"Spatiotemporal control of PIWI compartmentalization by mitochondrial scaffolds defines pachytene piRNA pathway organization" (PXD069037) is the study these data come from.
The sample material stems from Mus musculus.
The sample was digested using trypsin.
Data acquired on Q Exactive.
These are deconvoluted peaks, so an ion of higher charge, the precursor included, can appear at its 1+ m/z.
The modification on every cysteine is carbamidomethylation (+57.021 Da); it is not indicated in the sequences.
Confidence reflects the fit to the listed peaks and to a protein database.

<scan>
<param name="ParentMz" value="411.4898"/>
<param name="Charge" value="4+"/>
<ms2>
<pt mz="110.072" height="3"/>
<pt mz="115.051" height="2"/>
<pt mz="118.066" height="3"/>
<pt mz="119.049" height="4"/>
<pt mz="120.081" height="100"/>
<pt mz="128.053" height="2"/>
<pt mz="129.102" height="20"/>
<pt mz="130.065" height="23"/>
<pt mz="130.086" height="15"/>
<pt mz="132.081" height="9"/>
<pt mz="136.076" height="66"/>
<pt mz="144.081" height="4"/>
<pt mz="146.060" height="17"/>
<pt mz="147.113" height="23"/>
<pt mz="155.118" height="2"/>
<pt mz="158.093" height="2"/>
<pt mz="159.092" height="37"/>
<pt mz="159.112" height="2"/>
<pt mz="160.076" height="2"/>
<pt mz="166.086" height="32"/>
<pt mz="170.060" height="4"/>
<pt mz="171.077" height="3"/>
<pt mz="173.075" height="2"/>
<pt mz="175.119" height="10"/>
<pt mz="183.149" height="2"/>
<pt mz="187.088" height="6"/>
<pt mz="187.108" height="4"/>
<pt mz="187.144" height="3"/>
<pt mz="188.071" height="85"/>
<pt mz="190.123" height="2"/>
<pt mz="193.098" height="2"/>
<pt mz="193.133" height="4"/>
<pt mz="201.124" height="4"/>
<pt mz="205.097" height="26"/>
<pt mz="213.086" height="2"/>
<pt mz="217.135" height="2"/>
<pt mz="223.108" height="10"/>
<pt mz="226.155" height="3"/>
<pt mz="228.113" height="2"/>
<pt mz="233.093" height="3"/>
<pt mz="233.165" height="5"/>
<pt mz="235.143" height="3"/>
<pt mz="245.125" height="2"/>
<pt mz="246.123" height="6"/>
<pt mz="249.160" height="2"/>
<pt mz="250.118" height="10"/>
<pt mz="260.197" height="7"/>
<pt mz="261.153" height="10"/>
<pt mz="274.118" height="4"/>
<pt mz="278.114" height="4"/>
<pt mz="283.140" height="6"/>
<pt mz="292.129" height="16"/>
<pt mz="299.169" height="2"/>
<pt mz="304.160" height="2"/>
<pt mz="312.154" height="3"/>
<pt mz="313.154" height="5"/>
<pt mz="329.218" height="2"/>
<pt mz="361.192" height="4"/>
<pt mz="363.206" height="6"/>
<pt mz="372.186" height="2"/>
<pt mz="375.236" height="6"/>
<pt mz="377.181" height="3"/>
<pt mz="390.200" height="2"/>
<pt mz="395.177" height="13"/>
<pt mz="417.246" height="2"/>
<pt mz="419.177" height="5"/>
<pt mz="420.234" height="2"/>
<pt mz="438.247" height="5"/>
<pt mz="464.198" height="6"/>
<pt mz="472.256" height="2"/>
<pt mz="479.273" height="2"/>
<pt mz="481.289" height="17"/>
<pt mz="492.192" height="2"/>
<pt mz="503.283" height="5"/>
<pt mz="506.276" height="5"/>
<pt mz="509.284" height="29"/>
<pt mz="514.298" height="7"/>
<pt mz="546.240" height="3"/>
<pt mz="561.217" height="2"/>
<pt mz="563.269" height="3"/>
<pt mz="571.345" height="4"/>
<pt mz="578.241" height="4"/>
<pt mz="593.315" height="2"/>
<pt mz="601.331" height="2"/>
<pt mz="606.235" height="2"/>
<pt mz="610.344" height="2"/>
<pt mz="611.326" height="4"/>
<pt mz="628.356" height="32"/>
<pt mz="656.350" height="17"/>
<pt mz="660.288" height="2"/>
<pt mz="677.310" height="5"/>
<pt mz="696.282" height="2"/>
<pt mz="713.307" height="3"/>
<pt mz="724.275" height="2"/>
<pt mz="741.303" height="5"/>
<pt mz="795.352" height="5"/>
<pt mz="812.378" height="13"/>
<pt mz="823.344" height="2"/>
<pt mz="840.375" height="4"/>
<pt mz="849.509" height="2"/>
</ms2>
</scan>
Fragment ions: {"147.113": "y1", "261.153": "y2", "390.200": "y3", "503.283": "y4", "601.331": "y10 2+", "514.298": "b9 2+", "129.102": "y1-H2O", "130.086": "y1-NH3", "372.186": "y3-H2O", "187.088": "y3-NH3 2+", "472.256": "y8-NH3 2+", "312.154": "b3-NH3"}
Match: KEALLQEKSLLENK - probable
Mods: none
Calculated monoisotopic mass: 1641.9301 Da
Error: -0.0 ppm
Explained intensity: 11%
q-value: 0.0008
From protein: Kinesin-like protein KIF27 (Kif27, Q7M6Z4)
Protein's organism: Mus musculus
Measured neutral mass: 1641.930 Da
Stretches of unproven order: K1-L4, L5-S9